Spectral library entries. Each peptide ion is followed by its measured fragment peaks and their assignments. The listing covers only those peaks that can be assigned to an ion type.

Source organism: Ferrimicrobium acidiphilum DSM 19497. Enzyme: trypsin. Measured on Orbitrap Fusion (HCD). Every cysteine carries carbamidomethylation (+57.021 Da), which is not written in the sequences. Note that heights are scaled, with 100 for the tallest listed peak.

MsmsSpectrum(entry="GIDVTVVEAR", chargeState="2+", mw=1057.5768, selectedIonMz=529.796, productMz=[143.118, 144.119, 171.113, 173.129, 175.119, 201.124, 229.118, 246.156, 286.141, 375.202, 474.269, 573.338, 674.386, 773.451, 795.433, 888.482], ab=[70, 5, 24, 15, 12, 21, 11, 9, 47, 9, 30, 47, 100, 27, 17, 79], annotation=["a_2", "a_2 13C", "b_2", "int VT-CO", "y_1", "int VT", "int ID", "y_2", "b_3", "y_3", "y_4", "y_5", "y_6", "y_7", "b_8-H2O", "y_8"])
Reliability: high